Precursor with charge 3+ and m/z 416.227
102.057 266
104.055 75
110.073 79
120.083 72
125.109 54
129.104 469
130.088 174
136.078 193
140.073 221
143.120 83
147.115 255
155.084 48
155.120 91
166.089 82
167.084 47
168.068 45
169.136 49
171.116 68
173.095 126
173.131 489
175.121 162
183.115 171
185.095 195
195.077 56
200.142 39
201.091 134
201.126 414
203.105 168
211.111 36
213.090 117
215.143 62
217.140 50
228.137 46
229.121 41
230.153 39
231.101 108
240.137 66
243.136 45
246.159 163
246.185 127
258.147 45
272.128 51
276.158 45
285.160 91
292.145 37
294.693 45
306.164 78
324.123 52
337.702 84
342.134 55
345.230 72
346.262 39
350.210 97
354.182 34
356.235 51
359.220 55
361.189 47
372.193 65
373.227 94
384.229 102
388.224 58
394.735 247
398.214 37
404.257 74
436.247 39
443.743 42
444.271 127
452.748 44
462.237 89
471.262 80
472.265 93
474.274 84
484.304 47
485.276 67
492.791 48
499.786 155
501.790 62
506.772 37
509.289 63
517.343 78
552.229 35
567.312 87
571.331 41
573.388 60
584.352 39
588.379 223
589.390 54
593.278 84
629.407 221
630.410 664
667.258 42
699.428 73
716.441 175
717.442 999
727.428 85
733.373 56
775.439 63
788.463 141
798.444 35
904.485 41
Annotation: y1 147.115 | y2 276.158 | y3 404.257 | y4 517.343 | y5 588.379 | y5(2+) 294.693 | y6(2+) 359.220 | y7 788.463 | y7(2+) 394.735 | y8(2+) 444.271 | b2 231.101 | y1-H2O 129.104 | y1-NH3 130.088 | y2-H2O 258.147 | y6-H2O(2+) 350.210 | y9-H2O(2+) 499.786 | b2-H2O 213.090 | b3-H2O 342.134 | a1 102.057 | a2 203.105 | AEA internal 272.128
Best match: ETEVAEALKEK
Conf.: 99%
Modified residues: none | Matched intensity: 27% | Backbone bonds with an ion: 9 of 10 | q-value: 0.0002 | Observed mass: 1245.659 Da | Residues the ladder does not order: E1-T2
Looks chimeric with: LSGGVAVVK (2+), giving b2 201.126 | y2 246.185 | b6 485.276 | b7 584.352 | y7 629.407 | y8 716.441

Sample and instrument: Digestion was done with trypsin. Precursors were fragmented using HCD; instrument: Q Exactive HF-X.